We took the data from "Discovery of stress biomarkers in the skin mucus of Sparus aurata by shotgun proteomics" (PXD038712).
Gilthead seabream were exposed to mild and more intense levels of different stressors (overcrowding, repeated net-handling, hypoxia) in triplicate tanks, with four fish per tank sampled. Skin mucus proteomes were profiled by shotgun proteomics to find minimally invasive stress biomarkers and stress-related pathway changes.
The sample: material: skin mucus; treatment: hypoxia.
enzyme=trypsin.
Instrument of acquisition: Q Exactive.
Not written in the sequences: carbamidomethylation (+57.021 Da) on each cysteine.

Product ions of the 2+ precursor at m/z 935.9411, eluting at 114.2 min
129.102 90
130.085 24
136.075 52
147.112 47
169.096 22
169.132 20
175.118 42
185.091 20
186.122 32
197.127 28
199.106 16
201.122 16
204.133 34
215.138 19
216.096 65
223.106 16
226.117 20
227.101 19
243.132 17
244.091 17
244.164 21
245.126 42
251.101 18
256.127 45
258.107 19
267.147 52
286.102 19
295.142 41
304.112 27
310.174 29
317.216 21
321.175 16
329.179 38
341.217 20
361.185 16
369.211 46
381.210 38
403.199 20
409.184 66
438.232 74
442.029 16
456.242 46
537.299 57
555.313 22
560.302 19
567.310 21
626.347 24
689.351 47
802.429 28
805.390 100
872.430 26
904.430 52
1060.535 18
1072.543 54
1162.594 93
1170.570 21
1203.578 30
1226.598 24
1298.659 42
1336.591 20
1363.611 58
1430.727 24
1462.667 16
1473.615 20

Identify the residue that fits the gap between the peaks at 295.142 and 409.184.
With a residue mass of 114.043, asparagine (N) matches the gap of 114.042.

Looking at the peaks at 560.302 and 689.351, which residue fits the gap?
Observed 129.049, residue mass 129.043, matched to glutamate (E).

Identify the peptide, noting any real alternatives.
  FFNVCGSQELEQDLGK: 90%

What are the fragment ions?
147.112 y1+ | 204.133 y2+ | 317.216 y3+ | 560.302 y5+ | 689.351 y6+ | 802.429 y7+ | 1203.578 y11+ | 1363.611 y12+ | 1462.667 y13+ | 295.142 b2+ | 409.184 b3+ | 129.102 y1-H2O+ | 130.085 y1-NH3+ | 186.122 y2-H2O+ | 267.147 a2+ | 361.185 int. FNV

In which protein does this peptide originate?
RAD50 double strand break repair protein (RAD50, A0A671V2P3), residues 629 to 644.

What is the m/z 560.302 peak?
m/z 560.302 represents y5+, namely the last 5 residues (QDLGK), charge 1+.

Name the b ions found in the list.
b2 and b3.

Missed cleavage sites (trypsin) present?
No, none.